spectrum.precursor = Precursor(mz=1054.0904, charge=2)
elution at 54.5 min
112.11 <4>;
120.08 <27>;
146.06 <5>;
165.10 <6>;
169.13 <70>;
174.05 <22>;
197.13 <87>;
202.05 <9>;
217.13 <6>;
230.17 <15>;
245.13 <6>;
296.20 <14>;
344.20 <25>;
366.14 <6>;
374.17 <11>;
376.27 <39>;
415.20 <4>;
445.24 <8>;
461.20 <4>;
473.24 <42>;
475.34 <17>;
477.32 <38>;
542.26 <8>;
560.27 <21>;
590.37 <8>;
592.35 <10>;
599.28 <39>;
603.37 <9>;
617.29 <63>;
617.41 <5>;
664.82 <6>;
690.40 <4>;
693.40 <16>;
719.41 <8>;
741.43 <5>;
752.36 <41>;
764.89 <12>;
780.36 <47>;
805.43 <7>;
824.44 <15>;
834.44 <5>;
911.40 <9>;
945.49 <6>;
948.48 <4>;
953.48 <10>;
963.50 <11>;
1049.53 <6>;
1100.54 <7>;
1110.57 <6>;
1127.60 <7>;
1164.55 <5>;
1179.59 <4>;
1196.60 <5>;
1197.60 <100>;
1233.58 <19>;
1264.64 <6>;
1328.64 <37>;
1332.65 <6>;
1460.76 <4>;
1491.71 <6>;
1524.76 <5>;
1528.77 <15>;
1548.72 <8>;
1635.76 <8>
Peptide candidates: not identified
Measured neutral mass: 2106.166 Da

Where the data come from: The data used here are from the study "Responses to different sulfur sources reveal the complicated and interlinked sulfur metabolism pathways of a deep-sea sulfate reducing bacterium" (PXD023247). The sample material stems from Oceanidesulfovibrio marinus. Experimental condition: run type: fraction series; strain: CS1; material: cells. The protease used was trypsin. Instrument used: Q Exactive Plus. Fragmentation used: HCD.